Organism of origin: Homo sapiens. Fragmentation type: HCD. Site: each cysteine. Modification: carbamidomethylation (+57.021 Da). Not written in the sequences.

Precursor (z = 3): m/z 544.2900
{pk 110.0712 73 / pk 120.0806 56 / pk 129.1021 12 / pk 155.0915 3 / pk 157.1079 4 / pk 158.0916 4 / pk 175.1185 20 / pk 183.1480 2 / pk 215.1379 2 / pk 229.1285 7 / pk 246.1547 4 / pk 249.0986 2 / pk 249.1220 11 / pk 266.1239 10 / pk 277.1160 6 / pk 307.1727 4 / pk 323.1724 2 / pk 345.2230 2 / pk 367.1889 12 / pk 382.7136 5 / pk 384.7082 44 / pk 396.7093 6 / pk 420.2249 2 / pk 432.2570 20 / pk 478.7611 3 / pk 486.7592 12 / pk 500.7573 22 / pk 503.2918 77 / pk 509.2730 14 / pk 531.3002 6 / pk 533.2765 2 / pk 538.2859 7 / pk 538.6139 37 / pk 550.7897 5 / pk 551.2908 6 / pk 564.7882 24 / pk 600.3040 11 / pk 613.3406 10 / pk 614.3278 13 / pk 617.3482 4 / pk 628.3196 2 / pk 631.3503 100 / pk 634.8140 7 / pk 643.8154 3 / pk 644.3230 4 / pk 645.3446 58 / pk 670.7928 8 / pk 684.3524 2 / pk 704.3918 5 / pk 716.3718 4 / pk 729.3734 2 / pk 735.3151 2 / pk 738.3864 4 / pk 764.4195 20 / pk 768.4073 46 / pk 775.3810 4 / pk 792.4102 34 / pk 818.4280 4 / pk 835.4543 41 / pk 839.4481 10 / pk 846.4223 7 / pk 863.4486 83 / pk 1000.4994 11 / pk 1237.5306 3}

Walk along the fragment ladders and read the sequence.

Precursor at m/z 544.2900 and 3+, hence neutral mass 1629.848 Da.

The y ions, taken from the C-terminus, build up from water plus a proton (19.018):
y1 175.1185: +156.1007 = R
y2 246.1547: +71.0362 = A
y3 345.2230: +99.0683 = V
y4 432.2570: +87.0340 = S
y5 503.2918: +71.0348 = A
y6 631.3503: +128.0585 = Q
y7 768.4073: +137.0570 = H
y8 839.4481: +71.0408 = A
Gap between the last y ion and the whole peptide (MH+): 791.41 = a stretch that the mass alone does not identify

b series (read from the N-terminus; start 1.007, a proton):
b ion 531.3002: +530.2929 = a stretch that the mass alone does not identify
b ion 645.3446: +114.0444 = N
b ion 792.4102: +147.0656 = F
b ion 863.4486: +71.0384 = A
b ion 1000.4994: +137.0508 = H

Combined: <530.2929>NFAHQASVAR. These steps give only the mass of each gap.

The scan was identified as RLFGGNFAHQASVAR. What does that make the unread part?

Gap 530.2929 -> RLFGG (530.297)
The peptide's calculated mass is 1629.849 Da.

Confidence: 99%
Peak labels:
y1	175.1185
y2	246.1547
y3	345.2230
y4	432.2570
y5	503.2918
y6	631.3503
y7	768.4073
y7++	384.7082
y8	839.4481
y8++	420.2249
b5	531.3002
b6	645.3446
b6++	323.1724
b7	792.4102
b7++	396.7093
b8	863.4486
b9	1000.4994
b9++	500.7573
b10++	564.7882
b11++	600.3040
b12++	643.8154
y1-H2O	157.1079
y1-NH3	158.0916
y2-NH3	229.1285
y6-H2O	613.3406
y6-NH3	614.3278
y6-H2O++	307.1727
b6-NH3	628.3196
b7-NH3	775.3810
b8-NH3	846.4223
b12-H2O++	634.8140
b13-H2O++	684.3524
a6	617.3482
a7	764.4195
a8	835.4543
parent-H2O+++	538.2859
parent-NH3+++	538.6139
int(HQ)	266.1239
imm H	110.0712
imm F	120.0806
b12++ isotope	644.3230